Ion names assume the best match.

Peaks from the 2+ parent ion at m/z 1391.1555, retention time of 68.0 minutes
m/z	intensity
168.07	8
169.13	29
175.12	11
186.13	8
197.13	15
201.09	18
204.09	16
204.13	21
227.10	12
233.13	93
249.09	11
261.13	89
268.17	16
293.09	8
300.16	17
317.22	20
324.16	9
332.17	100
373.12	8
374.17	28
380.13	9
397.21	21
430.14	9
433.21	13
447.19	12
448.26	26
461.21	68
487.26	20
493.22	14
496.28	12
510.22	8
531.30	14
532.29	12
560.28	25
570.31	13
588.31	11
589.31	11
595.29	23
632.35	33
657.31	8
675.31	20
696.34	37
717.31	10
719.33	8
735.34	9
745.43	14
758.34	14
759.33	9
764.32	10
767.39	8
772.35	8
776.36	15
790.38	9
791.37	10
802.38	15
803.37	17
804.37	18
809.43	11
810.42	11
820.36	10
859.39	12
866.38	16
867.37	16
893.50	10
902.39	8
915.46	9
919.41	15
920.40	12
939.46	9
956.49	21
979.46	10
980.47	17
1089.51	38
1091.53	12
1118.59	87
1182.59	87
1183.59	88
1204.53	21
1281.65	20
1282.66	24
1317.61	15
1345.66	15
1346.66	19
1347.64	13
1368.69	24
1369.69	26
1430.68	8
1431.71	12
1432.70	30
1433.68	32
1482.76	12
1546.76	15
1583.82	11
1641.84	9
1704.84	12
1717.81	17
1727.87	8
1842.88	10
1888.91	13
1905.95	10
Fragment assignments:
186.13: y2-H2O
197.13: b2-CH4SO
204.13: y2
233.13: a2
261.13: b2
268.17: b3-CH4SO
300.16: internal AEV
317.22: y3
332.17: b3
374.17: internal PEF
380.13: internal TM[+15.9949]M
397.21: b4-CH4SO
433.21: a4
448.26: y4
461.21: b4
487.26: internal PEFL
493.22: internal LTM[+15.9949]M
496.28: b5-CH4SO
531.30: y5-CH4SO
560.28: b5
588.31: internal PEFLT
595.29: y5
632.35: y6-CH4SO
675.31: b6
696.34: y6
735.34: internal PEFLTM[+15.9949]
745.43: y7-CH4SO
758.34: b7-H2O
776.36: b7
809.43: y7
859.39: b8-H2O
956.49: y8
1118.59: y10-CH4SO
1182.59: y10
1183.59: y10 M+1
1345.66: y11
1346.66: y11 M+1
1368.69: y12-CH4SO
1369.69: y12-CH4SO M+1
1432.70: y12
Plausible peptides:
  M[+15.9949]IAEVDTTNSGTISYPEFLTM[+15.9949]MLGK (good, 95%)
Formula: C120H193N27O42S3
Backbone bonds with an ion: 16 of 24
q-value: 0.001
Order not shown by the fragments: M1-I2, T8-I13, P16-E17, G24-K25

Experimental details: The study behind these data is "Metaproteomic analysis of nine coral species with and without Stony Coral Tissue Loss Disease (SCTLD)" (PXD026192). The digesting enzyme was trypsin. Note that the instrument was Orbitrap Fusion Lumos.